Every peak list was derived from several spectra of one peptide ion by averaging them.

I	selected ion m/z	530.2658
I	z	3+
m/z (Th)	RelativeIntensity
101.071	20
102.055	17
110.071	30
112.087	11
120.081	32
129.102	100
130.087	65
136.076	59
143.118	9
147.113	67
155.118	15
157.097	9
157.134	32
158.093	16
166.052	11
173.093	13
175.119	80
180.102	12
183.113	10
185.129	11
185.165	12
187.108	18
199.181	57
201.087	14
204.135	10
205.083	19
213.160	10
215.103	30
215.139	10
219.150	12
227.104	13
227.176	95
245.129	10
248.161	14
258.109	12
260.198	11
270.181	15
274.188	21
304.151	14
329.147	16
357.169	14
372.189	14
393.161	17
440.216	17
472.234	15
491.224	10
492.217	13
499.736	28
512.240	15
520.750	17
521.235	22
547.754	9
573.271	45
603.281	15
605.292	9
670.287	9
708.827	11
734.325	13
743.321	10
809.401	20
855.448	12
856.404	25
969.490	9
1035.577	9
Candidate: KAEQYLLENETTK + a sodium ion in place of a proton (+21.982 Da) (site open) [0.90]
Species: Escherichia coli
Fragment matches:
| m/z | ion |
|---|---|
| 147.11 | y1 |
| 248.16 | y2 |
| 743.32 | y6 |
| 856.40 | y7 |
| 969.49 | y8 |
| 129.10 | y1-18 |
| 130.09 | y1-17 |
| 183.11 | b2-17 |
| 440.22 | b4-17 |
| 603.28 | b5-17 |
| 329.15 | int(AEQ) |
| 492.22 | int(AEQY) |
| 101.07 | imm Q |
| 102.06 | imm E |
| 136.08 | imm Y |

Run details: Biological source: Escherichia coli. Which fragmentation method? HCD.